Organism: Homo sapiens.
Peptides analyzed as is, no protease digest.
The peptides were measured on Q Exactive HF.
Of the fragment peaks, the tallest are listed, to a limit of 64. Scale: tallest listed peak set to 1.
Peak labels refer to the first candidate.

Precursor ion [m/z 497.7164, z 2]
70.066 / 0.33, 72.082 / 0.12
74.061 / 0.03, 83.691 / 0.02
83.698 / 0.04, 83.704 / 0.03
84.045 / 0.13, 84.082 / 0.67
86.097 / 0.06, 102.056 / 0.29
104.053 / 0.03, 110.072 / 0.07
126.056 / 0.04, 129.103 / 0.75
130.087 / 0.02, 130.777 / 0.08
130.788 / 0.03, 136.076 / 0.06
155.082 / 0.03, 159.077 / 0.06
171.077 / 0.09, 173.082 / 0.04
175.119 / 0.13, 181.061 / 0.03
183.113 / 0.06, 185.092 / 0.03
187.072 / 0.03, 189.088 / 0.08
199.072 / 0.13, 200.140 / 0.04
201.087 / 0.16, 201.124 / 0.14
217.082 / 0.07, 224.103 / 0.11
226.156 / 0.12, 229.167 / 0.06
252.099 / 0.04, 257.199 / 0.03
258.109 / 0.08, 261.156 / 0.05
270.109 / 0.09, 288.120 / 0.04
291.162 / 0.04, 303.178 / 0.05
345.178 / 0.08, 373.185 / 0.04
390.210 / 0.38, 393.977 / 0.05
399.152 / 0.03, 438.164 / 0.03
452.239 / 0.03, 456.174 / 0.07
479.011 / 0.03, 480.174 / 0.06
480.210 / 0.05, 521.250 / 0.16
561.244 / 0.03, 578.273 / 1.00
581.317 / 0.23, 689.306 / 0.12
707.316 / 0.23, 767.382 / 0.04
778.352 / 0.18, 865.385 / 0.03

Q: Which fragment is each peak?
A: y(1) +R 175.119, y(2) +Q 303.178, y(3) +S 390.210, y(4) +M 521.250, y(5) +G 578.273, y(6) +E 707.316, y(7) +A 778.352, y(8) +S 865.385, b(2) +ES 217.082, b(3) +A 288.120, y(3)-NH3 373.185, y(5)-NH3 561.244, y(6)-H2O 689.306, b(2)-H2O 199.072, b(3)-H2O 270.109, b(4)-H2O 399.152, b(5)-H2O 456.174, a(1) 102.056, a(2) 189.088, SA internal 159.077, EG internal 187.072, AE internal 201.087, AEG internal 258.109, Imm-E-H2O 84.045, Imm-M 104.053

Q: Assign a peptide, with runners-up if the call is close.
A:
1) ESAEGMSQR: secure

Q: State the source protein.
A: Zinc finger protein 7 (ZNF7, P17097), residues 189 to 197.

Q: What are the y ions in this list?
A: y1, y2, y3, y4, y5, y6, y7 and y8.